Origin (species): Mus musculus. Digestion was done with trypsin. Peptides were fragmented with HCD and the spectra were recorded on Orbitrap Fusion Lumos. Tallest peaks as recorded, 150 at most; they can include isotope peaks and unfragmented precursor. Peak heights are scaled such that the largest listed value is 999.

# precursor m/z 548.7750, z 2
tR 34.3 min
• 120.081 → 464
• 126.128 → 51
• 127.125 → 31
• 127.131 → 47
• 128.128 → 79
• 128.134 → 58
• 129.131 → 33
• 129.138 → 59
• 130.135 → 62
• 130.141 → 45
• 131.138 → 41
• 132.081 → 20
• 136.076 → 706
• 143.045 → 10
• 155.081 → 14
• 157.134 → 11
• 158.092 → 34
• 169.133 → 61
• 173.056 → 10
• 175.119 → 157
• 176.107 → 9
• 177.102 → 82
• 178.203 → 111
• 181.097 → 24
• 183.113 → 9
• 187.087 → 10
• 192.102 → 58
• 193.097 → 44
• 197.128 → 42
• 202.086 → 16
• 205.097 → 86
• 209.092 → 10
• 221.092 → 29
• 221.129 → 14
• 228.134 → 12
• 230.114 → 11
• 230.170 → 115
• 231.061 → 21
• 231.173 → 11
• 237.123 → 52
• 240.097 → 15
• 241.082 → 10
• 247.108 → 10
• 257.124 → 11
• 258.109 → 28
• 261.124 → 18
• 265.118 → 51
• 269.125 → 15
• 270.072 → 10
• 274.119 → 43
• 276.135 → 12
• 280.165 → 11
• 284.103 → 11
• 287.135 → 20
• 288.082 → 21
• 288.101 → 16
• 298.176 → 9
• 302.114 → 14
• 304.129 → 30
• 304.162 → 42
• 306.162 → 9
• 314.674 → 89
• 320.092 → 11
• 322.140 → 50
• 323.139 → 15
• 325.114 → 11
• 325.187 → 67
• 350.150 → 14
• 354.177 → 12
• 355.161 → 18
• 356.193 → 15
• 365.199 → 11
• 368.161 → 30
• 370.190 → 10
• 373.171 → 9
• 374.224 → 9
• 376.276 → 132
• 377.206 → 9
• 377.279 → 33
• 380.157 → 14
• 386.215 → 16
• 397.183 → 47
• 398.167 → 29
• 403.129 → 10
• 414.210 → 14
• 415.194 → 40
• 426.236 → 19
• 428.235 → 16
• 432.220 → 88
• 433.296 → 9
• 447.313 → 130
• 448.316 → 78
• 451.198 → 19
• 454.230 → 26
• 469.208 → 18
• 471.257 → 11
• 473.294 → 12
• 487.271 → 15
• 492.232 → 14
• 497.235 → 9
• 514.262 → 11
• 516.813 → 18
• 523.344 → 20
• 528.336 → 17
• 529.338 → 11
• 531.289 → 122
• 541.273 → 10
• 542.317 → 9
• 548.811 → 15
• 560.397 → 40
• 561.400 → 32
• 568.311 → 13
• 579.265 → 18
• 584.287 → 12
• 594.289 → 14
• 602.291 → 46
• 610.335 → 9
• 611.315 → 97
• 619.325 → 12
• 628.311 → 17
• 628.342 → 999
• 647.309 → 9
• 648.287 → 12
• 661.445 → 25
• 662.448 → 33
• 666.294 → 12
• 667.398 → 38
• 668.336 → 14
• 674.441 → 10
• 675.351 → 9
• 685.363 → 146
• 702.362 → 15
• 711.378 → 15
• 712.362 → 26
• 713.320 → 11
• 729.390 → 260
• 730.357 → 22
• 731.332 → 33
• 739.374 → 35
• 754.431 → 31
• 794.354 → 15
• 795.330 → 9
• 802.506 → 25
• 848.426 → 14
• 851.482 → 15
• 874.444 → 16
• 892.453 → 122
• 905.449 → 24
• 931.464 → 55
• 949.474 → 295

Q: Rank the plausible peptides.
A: FGYTPVQER
ID confidence: very high
Other contenders: none in contention

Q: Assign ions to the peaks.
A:
120.081 → Imm-F
126.128 → reporter
127.125 → reporter
127.131 → reporter
128.128 → reporter
128.134 → reporter
129.131 → reporter
129.138 → reporter
130.135 → reporter
130.141 → reporter
131.138 → reporter
136.076 → Imm-Y
158.092 → y1-NH3
169.133 → int PV-CO
175.119 → y1
177.102 → a2
187.087 → b2-H2O
193.097 → int GY-CO
197.128 → int PV
205.097 → b2
221.092 → int GY
228.134 → int VQ
230.114 → int QE-CO
237.123 → int YT-CO
240.097 → int QE-H2O
247.108 → int YT-H2O
258.109 → int QE
265.118 → int YT
280.165 → int TPV-H2O
287.135 → y2-NH3
298.176 → int TPV
304.129 → int GYT-H2O
304.162 → y2
306.162 → y5-NH3²⁺
314.674 → y5²⁺
322.140 → int GYT
325.187 → int PVQ
350.150 → b3-H2O
356.193 → y6-H2O²⁺
365.199 → y6²⁺
368.161 → b3
414.210 → y3-H2O
415.194 → y3-NH3
426.236 → int TPVQ
432.220 → y3
451.198 → b4-H2O
454.230 → int PVQE
469.208 → b4
514.262 → y4-NH3
531.289 → y4
610.335 → y5-H2O
611.315 → y5-NH3
628.342 → y5
711.378 → y6-H2O
712.362 → y6-NH3
729.390 → y6
874.444 → y7-H2O
892.453 → y7
931.464 → y8-H2O
949.474 → y8

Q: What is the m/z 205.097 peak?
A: The identity of the m/z 205.097 peak is b2: the first 2 residues (FG), charge 1+.